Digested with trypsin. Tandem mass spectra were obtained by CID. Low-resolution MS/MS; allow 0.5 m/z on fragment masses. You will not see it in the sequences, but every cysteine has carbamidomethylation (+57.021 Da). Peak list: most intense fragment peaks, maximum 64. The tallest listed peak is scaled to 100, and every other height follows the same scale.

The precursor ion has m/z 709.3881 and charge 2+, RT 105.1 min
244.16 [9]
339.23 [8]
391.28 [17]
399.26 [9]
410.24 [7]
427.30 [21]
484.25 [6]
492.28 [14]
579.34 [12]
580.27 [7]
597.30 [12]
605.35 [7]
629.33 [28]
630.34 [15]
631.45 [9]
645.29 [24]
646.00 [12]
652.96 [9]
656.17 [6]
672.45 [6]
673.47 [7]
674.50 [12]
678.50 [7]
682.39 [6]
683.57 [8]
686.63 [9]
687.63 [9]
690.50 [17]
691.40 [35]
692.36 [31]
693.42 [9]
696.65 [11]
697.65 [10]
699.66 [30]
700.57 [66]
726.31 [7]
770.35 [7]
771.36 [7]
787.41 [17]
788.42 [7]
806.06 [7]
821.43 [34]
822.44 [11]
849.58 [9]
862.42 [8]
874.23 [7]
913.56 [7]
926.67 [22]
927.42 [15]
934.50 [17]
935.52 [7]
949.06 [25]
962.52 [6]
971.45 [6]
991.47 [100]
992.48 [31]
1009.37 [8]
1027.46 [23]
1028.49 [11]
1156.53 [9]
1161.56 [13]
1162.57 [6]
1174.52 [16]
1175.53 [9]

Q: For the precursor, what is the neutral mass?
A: M = (m/z − 1.00728) × 2 = 1416.762 Da.

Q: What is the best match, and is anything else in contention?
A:
  GAQGIGIESLTFPK (firm, 99%)

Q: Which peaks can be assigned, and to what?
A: [(244.16, "y(2)"), (391.28, "y(3)"), (492.28, "y(4)"), (605.35, "y(5)"), (821.43, "y(7)"), (934.50, "y(8)"), (991.47, "y(9)"), (1161.56, "y(11)"), (645.29, "y(12)^2"), (427.30, "b(5)"), (484.25, "b(6)"), (597.30, "b(7)"), (726.31, "b(8)"), (1027.46, "b(11)"), (1174.52, "b(12)"), (410.24, "b(5)-NH3"), (579.34, "b(7)-H2O"), (1009.37, "b(11)-H2O"), (1156.53, "b(12)-H2O"), (399.26, "a(5)"), (700.57, "p-H2O^2"), (822.44, "y(7)+i"), (935.52, "y(8)+i"), (992.48, "y(9)+i"), (1028.49, "b(11)+i"), (1162.57, "y(11)+i"), (1175.53, "b(12)+i")]

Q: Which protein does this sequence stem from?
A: Bullous pemphigoid antigen 1, isoforms 1/2/3/4 (CGI_10005879, K1PNP9), residues 2549 to 2562 (other genes whose proteins hold it: 1).

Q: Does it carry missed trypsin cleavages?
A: None.